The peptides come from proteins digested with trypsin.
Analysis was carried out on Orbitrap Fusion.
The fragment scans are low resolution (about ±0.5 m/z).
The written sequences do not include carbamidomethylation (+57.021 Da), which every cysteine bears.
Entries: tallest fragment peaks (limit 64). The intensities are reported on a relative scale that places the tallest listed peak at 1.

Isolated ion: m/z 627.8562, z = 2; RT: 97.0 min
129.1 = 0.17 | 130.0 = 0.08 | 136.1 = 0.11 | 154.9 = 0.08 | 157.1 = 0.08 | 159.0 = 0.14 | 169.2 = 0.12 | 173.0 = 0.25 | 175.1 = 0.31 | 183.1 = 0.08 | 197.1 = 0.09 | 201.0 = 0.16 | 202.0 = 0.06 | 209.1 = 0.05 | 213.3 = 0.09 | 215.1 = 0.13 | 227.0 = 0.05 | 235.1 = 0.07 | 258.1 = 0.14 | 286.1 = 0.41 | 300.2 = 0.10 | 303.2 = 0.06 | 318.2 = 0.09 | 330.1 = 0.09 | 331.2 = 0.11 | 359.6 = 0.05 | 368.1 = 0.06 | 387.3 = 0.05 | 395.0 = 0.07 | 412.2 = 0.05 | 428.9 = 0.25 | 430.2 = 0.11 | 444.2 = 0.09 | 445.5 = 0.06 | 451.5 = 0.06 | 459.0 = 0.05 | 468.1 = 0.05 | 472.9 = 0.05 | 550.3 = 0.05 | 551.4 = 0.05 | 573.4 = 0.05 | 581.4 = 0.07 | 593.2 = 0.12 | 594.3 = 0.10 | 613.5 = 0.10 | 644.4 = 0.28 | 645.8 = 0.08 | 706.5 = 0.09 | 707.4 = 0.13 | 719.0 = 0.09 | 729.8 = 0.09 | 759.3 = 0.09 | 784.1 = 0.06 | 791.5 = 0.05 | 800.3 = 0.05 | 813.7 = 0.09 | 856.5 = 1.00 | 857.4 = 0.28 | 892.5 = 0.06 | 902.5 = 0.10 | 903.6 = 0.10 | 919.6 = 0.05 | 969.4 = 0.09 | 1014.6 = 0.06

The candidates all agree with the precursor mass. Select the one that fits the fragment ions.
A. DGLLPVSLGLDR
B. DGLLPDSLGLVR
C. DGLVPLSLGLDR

Answer: B
The matched b and y ions number 8 for A, 10 for B and 6 for C.

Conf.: 99%
Interpreted peaks:
y1-H2O: 157.1
b2: 173.0
y1: 175.1
a3: 258.1
b3: 286.1
y3: 387.3
y8^2: 428.9
y4: 444.2
b6-H2O: 593.2
y6: 644.4
y8: 856.5
y8 13C: 857.4